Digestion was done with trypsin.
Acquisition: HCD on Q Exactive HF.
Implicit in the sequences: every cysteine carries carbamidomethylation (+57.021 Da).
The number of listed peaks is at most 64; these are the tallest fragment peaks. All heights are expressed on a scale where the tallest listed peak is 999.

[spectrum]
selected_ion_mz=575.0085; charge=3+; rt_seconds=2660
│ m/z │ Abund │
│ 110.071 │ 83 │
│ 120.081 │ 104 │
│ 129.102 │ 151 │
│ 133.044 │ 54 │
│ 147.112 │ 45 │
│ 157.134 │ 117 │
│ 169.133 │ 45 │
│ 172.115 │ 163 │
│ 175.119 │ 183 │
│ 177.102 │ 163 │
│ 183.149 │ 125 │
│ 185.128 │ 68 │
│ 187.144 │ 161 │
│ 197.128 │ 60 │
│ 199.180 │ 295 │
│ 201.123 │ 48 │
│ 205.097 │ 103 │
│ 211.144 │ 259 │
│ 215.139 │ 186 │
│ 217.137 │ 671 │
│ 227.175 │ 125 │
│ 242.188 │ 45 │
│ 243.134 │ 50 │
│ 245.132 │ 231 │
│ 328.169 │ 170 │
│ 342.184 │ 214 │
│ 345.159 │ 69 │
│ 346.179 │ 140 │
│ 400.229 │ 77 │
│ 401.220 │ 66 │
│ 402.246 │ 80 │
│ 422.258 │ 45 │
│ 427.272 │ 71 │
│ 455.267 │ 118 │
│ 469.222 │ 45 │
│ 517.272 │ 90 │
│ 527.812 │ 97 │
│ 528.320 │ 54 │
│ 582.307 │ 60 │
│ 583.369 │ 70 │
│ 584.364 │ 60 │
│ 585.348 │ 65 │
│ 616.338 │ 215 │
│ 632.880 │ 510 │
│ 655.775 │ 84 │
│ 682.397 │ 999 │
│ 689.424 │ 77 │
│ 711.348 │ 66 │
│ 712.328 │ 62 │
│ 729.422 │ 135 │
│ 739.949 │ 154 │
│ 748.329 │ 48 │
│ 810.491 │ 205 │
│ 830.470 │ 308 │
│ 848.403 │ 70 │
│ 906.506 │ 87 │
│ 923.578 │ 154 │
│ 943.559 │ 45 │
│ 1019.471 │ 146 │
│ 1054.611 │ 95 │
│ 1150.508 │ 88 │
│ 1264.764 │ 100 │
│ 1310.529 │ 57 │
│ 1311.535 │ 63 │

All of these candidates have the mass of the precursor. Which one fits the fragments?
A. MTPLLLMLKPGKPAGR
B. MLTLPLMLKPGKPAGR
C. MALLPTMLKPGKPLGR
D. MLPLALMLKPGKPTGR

B. Count the b and y ions that match: 10 for A, 16 for B, 1 for C and 5 for D.

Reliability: 0.99
Assignments:
- 175.119: y1
- 183.149: int(LP-CO)
- 187.144: int(LT-CO)
- 197.128: int(LT-H2O)
- 211.144: int(LP)
- 215.139: int(LT)
- 217.137: a2
- 242.188: int(LK)
- 245.132: b2
- 328.169: b3-H2O
- 342.184: int(PLM)
- 346.179: b3
- 400.229: y4
- 455.267: int(LPLM)
- 527.812: y10²⁺
- 528.320: y5
- 584.364: y11²⁺
- 585.348: y6
- 632.880: y12²⁺
- 682.397: y7
- 689.424: y13²⁺
- 739.949: y14²⁺
- 810.491: y8
- 923.578: y9
- 1054.611: y10
- 1264.764: y12
Looks chimeric with: ILALCMGNHELYMR (3+, m/z 574.28): b2 227.175, y3 469.222, y4 582.307, y5 711.348, y6 848.403, y8 1019.471, y9 1150.508